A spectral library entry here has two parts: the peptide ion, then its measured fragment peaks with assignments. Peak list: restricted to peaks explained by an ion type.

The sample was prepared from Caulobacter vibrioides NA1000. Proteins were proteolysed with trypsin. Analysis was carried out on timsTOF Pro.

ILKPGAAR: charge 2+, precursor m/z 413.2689
199.183   25 = a2
229.129   21 = y2-NH3
291.673   21 = y6-NH3^2
297.156   53 = int(PGAA)
357.190   28 = y4-NH3
374.219   32 = y4
454.241   75 = y5-NH3
471.267   999 = y5
582.334   21 = y6-NH3
599.362   286 = y6
712.437   73 = y7
Assignment confidence: 0.99

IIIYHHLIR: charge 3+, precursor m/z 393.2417
269.678   94 = y4^2
288.200   150 = y2
338.205   172 = y5^2
364.231   97 = int(HLI)
401.294   217 = y3
414.214   244 = int(IYH)
419.735   114 = y6^2
438.187   155 = int(YHH)
476.279   63 = y7^2
521.318   112 = y4-NH3
538.347   999 = y4
551.276   105 = int(IYHH)
675.404   773 = y5
838.477   160 = y6
Assignment confidence: 0.90

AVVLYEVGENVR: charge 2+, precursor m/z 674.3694
213.160   19 = int(VL)
249.159   52 = int(LY-CO)
265.117   33 = int(YE-CO)
270.180   279 = b3
274.186   20 = y2
277.153   38 = int(LY)
293.111   46 = int(YE)
312.228   12 = int(VVL)
355.270   48 = a4
371.203   30 = y3-NH3
376.223   40 = int(VLY)
383.266   133 = b4
388.229   88 = y3
392.181   27 = int(YEV)
400.183   21 = int(VGEN)
406.197   56 = int(LYE)
475.291   13 = int(VVLY)
505.264   50 = int(VLYE)
517.271   98 = y4
518.335   23 = a5
546.328   50 = b5
557.270   26 = y5-NH3
574.294   710 = y5
589.311   11 = y10^2
774.437   14 = b7
784.387   54 = y7-H2O
802.405   734 = y7
947.462   11 = y8-H2O
965.469   999 = y8
1060.541   18 = y9-H2O
1078.553   405 = y9
1177.620   127 = y10
Assignment confidence: 0.99